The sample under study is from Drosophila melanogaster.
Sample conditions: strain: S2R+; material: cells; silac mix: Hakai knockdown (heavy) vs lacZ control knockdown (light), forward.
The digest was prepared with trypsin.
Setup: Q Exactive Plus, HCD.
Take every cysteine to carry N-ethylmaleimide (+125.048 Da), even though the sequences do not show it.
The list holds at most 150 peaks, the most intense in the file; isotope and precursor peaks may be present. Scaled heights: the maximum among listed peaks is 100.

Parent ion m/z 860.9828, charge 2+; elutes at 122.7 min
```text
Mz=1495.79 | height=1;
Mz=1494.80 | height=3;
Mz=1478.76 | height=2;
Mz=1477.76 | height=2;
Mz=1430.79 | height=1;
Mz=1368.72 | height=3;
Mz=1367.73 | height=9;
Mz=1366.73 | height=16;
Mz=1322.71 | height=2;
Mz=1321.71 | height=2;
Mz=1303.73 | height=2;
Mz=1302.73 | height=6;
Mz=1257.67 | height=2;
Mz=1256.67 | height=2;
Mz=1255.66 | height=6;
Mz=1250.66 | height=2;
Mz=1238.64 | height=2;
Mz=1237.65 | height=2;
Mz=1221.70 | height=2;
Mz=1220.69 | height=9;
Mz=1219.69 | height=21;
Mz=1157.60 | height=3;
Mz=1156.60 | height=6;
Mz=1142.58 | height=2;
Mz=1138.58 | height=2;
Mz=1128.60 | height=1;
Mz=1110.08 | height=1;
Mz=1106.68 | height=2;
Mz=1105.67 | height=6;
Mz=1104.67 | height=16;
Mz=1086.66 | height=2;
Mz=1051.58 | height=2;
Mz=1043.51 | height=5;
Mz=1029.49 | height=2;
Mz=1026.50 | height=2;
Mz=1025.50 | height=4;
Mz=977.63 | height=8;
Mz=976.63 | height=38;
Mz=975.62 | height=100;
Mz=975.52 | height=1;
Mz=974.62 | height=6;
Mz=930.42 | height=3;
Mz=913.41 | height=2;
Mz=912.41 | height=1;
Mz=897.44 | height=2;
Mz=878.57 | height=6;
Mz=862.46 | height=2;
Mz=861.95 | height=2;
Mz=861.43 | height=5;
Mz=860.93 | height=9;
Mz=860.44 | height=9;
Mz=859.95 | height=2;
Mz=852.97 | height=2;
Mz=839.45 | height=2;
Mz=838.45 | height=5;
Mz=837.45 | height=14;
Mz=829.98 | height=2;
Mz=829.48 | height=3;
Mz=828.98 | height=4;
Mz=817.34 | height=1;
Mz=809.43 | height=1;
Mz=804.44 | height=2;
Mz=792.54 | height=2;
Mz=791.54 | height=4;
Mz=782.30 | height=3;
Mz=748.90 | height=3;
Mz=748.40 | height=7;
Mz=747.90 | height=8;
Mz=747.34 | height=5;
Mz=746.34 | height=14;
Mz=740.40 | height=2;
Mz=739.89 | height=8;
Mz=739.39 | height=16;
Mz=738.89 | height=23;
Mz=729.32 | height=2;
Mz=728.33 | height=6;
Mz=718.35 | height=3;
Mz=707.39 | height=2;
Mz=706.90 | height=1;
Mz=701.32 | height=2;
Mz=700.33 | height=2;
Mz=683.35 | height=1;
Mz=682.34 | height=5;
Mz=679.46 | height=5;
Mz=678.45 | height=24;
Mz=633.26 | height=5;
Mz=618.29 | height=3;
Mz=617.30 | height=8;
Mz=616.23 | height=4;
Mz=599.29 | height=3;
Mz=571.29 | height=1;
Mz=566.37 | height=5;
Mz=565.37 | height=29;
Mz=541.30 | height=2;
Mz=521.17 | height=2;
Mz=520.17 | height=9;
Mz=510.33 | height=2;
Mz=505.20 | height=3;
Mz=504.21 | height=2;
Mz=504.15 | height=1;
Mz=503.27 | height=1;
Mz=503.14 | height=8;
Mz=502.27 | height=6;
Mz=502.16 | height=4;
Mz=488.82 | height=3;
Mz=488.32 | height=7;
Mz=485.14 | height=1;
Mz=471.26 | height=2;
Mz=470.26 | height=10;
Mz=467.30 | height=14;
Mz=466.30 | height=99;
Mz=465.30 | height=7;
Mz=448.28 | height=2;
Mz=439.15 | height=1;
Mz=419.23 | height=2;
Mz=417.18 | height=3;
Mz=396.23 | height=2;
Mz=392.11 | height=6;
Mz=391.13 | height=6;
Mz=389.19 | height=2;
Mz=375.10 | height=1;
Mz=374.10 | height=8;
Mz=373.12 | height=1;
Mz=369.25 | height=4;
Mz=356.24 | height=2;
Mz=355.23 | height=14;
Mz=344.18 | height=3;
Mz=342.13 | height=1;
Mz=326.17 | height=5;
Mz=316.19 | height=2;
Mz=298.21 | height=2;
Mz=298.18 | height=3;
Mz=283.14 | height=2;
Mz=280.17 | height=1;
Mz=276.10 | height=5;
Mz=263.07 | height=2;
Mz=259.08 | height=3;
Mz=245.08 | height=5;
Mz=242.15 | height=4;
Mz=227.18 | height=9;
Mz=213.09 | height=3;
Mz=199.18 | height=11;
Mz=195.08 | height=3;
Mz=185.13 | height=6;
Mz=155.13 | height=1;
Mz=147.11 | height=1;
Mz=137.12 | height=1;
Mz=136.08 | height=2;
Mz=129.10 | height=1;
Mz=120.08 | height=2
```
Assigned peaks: y(1) +R[Label:13C(6)15N(4)] = 185.13 | y(2) +L = 298.21 | y(3) +A = 369.25 | y(4) +P = 466.30 | y(5) +V = 565.37 | y(6) +I = 678.45 | y(7) +I = 791.54 | y(8) +S = 878.57 | y(9) +P = 975.62 | y(9)^2 = 488.32 | y(10) +E = 1104.67 | y(11) +D = 1219.69 | y(12) +M[Oxidation] = 1366.73 | y(13) +Q = 1494.80 | y(13)^2 = 747.90 | y(14)^2 +L = 804.44 | b(2) +LL = 227.18 | b(3) +Q = 355.23 | b(4) +M[Oxidation] = 502.27 | b(5) +D = 617.30 | b(6) +E = 746.34 | b(8) +PS = 930.42 | b(9) +I = 1043.51 | b(10) +I = 1156.60 | b(11) +V = 1255.66 | y(10)-H2O = 1086.66 | y(12)-CH4SO = 1302.73 | y(13)-CH4SO = 1430.79 | y(13)-NH3 = 1477.76 | y(13)-H2O^2 = 738.89 | b(5)-H2O = 599.29 | b(6)-CH4SO = 682.34 | b(6)-H2O = 728.33 | b(8)-H2O = 912.41 | b(8)-NH3 = 913.41 | b(9)-H2O = 1025.50 | b(10)-H2O = 1138.58 | b(11)-H2O = 1237.65 | b(11)-NH3 = 1238.64 | a(2) = 199.18 | a(6) = 718.35 | a(10) = 1128.60 | parent-CH4SO^2 = 828.98 | internal-LQ = 242.15 | internal-DE = 245.08 | internal-M[Oxidation]D = 263.07 | internal-QM[Oxidation] = 276.10 | internal-PSI-H2O = 280.17 | internal-PSI = 298.18 | internal-DEP = 342.13 | internal-M[Oxidation]DE-H2O = 374.10 | internal-LQM[Oxidation] = 389.19 | internal-QM[Oxidation]D = 391.13 | internal-M[Oxidation]DE = 392.11 | internal-LQM[Oxidation]D = 504.21 | internal-PSIIV = 510.33 | internal-QM[Oxidation]DE = 520.17 | b(3) 13C = 356.24 | internal-M[Oxidation]DE-H2O 13C = 375.10 | y(4) 13C = 467.30 | y(9)^2 13C = 488.82 | b(4) 13C = 503.27 | internal-QM[Oxidation]DE 13C = 521.17 | y(5) 13C = 566.37 | y(6) 13C = 679.46 | y(13)-H2O^2 13C = 739.39 | y(13)-H2O^2 13C2 = 739.89 | y(13)-H2O^2 13C3 = 740.40 | b(6) 13C = 747.34 | y(13)^2 13C = 748.40 | y(13)^2 13C2 = 748.90 | y(7) 13C = 792.54 | parent-CH4SO^2 13C = 829.48 | parent-CH4SO^2 13C2 = 829.98 | y(9) 13C = 976.63 | y(9) 13C2 = 977.63 | b(9)-H2O 13C = 1026.50 | y(10) 13C = 1105.67 | y(10) 13C2 = 1106.68 | b(10) 13C = 1157.60 | y(11) 13C = 1220.69 | y(11) 13C2 = 1221.70 | b(11) 13C = 1256.67 | b(11) 13C2 = 1257.67 | y(12)-CH4SO 13C = 1303.73 | y(12) 13C = 1367.73 | y(13)-NH3 13C = 1478.76
Candidates, best first:
  LLQM[Oxidation]DEPSIIVPALR[Label:13C(6)15N(4)], 0.99
Intensity explained: 80%
Bond coverage: 14 of 14
From protein: Importin subunit alpha (Pen, P52295)
Species: Drosophila melanogaster
Measured neutral mass: 1719.951 Da
Residues the ladder does not order: none